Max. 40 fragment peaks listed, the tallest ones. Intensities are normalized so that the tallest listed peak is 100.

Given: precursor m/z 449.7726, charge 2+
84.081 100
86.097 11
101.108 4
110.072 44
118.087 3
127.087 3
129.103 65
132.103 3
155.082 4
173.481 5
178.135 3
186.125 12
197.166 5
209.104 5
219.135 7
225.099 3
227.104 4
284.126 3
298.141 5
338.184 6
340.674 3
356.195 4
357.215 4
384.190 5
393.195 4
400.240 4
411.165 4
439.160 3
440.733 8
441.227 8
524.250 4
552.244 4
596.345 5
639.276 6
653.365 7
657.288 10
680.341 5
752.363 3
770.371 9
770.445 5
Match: KGPEALGKV
Confidence: high
PTMs: none
Calculated mass: 897.5284 Da
Bond coverage: 5 of 8
Protein match: Phosphatidylinositol 4-phosphate 3-kinase C2 domain-containing subunit alpha (PIK3C2A, O00443)
Protein's organism: Homo sapiens
Precursor neutral mass: 897.531 Da
Order not fixed by the main ion series: P3-L6
Explained peaks: 84.081 Imm-K-NH3; 186.125 b2; 86.097 Imm-L/I; 653.365 b7; 596.345 b6; 770.445 y8; 101.108 a1; 357.215 y7^2; 118.087 y1
Probable co-eluting peptide: KLDDAHSL, charge 2, m/z 449.74; its peaks: 132.103 y1; 219.135 y2; 356.195 y3; 657.288 y6; 680.341 b6; 770.371 y7

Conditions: Source organism: Homo sapiens. Conditions of this sample: run type: fraction series; strain: SK-N-MC expressing HLA-A*02:01; material: cells; health: Ewing sarcoma; treatment: interferon gamma; dose: 100 IU/mL; time: 24 h; extract: HLA class I peptides (bb7.2 immunoprecipitation); fraction: 2. These are peptides measured without any protease digest. Instrument: Orbitrap Fusion, HCD.